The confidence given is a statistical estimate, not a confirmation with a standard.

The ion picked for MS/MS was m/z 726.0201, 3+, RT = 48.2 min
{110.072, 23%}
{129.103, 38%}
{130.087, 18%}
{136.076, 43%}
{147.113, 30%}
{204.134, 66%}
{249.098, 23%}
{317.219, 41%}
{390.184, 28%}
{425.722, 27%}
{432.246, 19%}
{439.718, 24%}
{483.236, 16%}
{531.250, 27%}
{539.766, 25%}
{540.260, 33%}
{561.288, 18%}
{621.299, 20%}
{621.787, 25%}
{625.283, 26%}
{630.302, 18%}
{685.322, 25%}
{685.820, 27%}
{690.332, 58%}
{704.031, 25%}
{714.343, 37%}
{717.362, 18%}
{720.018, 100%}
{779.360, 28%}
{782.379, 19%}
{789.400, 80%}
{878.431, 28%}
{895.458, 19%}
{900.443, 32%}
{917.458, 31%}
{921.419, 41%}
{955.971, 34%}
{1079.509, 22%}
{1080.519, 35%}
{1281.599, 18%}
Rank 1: QHGRYPGVSNYQVEEDIGK
Match probability: 0.99
Modifications: none; Formula: C94H142N28O32; Theoretical neutral mass: 2175.0345 Da; Precursor mass error: +1.8 ppm; Cleavages seen: 11 of 18; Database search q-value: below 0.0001; Protein: NEDD8-activating enzyme E1 regulatory subunit (Nae1, Q8VBW6); Species: Mus musculus
Interpreted peaks:
110.072  immonium H
129.103  y1-H2O
130.087  y1-NH3
136.076  immonium Y
147.113  y1
204.134  y2
249.098  b2-NH3
317.219  y3
390.184  b7-NH3++
432.246  y4
439.718  b8-NH3++
483.236  b9-NH3++
539.766  b10-H2O++
540.260  b10-NH3++
561.288  y5
621.299  b11-H2O++
621.787  b11-NH3++
625.283  b5-NH3
630.302  b11++
685.322  b12-H2O++
685.820  b12-NH3++
690.332  y6
720.018  prec-H2O+++
779.360  b7-NH3
789.400  y7
878.431  b8-NH3
895.458  b8
917.458  y8
921.419  b16-H2O++
955.971  y17++
1079.509  b10-NH3
1080.519  y9
1281.599  y11

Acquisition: The sample under study is from Mus musculus. Sample conditions: strain: C57BL/10J; extract: SDS lysate, MED FASP LysC and trypsin digest. The sample was digested using trypsin. The fragmentation method was HCD, and the measurements were made on Q Exactive HF.